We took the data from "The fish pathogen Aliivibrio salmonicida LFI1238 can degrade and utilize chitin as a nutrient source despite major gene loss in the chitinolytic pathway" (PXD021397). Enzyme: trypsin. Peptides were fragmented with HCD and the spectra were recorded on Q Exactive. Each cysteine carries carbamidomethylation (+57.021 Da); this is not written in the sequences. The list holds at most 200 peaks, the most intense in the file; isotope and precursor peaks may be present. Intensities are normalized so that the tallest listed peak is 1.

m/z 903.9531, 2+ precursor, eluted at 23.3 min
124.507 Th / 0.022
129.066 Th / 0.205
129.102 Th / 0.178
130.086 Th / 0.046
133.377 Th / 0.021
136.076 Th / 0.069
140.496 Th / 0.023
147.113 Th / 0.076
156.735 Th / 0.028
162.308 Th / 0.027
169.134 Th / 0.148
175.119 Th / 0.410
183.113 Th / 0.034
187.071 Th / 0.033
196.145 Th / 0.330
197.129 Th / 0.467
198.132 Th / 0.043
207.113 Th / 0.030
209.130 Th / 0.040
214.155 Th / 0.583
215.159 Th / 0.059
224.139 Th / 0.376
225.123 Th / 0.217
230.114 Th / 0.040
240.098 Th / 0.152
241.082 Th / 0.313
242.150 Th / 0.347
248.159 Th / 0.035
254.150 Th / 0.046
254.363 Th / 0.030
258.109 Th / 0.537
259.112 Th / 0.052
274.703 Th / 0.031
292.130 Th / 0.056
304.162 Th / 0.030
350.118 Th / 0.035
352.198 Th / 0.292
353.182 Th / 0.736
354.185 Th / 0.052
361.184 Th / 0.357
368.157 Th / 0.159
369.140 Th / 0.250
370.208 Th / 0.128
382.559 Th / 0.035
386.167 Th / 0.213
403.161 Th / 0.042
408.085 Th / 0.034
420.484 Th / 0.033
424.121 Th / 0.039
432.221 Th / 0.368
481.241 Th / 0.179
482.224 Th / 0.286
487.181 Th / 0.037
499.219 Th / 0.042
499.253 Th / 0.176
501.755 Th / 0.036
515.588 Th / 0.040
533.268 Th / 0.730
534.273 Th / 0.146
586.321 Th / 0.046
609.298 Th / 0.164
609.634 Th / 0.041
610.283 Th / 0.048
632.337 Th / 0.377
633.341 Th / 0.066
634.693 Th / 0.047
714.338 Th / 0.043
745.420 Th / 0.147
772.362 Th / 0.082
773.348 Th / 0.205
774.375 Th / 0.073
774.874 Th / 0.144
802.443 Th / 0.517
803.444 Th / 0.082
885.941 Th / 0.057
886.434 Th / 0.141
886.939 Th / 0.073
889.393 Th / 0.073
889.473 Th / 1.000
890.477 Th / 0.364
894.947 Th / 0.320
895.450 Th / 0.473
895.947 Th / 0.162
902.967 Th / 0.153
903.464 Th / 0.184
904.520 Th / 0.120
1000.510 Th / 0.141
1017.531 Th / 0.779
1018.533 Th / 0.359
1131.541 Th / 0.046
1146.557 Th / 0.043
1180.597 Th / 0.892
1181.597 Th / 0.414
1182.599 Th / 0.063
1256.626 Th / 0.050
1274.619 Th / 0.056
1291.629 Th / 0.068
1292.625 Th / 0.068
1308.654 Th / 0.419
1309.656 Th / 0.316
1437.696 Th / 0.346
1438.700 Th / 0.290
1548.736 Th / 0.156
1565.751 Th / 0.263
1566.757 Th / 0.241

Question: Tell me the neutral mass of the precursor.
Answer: From (m/z − 1.00728) × 2 we get 1805.892 Da.

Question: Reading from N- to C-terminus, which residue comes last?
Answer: Arginine (R).

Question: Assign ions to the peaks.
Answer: 889.473 is y(9); 1180.597 is y(11); 1017.531 is y(10); 353.182 is b(3)-NH3; 533.268 is y(5); 214.155 is a(2); 258.109 is int. QE; 802.443 is y(8); 895.450 is parent-H2O 2+ 13C; 1308.654 is y(12); 1181.597 is y(11) 13C; 175.119 is y(1); 632.337 is y(6); 224.139 is b(2)-H2O; 432.221 is y(4); 890.477 is y(9) 13C; 1018.533 is y(10) 13C; 361.184 is y(3); 242.150 is b(2); 1437.696 is y(13); 894.947 is parent-H2O 2+; 1309.656 is y(12) 13C; 352.198 is b(3)-H2O; 1438.700 is y(13) 13C; 482.224 is b(4)-NH3; 1565.751 is y(14); 1566.757 is y(14) 13C; 225.123 is b(2)-NH3; 386.167 is int. QEQ; 129.066 is int. AG; 773.348 is b(6)-NH3; 481.241 is b(4)-H2O; 499.253 is b(4); 609.298 is b(5)-H2O; 895.947 is parent-H2O 2+ 13C2; 368.157 is int. QEQ-H2O; 1548.736 is y(14)-NH3; 240.098 is int. QE-H2O; 745.420 is y(7); 534.273 is y(5) 13C; 774.874 is y(14)-NH3 2+; 1000.510 is y(10)-NH3; 370.208 is b(3); 772.362 is b(6)-H2O; 803.444 is y(8) 13C; 774.375 is y(14)-H2O 2+; 136.076 is Y immonium; 1292.625 is y(12)-NH3 13C; 1291.629 is y(12)-NH3; 633.341 is y(6) 13C; 1182.599 is y(11) 13C2; 215.159 is a(2) 13C; 292.130 is int. QY; 259.112 is int. QE 13C; 354.185 is b(3)-NH3 13C; 1256.626 is b(11)-H2O; 610.283 is b(5)-NH3; 230.114 is int. TAG; 187.071 is int. GE; 304.162 is y(2)

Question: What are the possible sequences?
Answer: QIQEQYQSGLVTAGER (99%)

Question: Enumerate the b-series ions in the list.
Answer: b2, b3 and b4.

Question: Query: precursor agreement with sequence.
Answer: The theoretical m/z is 903.9527, which gives an error of +0.5 ppm.

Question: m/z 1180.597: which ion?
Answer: The peak at m/z 1180.597 is the ion y(11), which here means the last 11 residues (YQSGLVTAGER), charge 1+.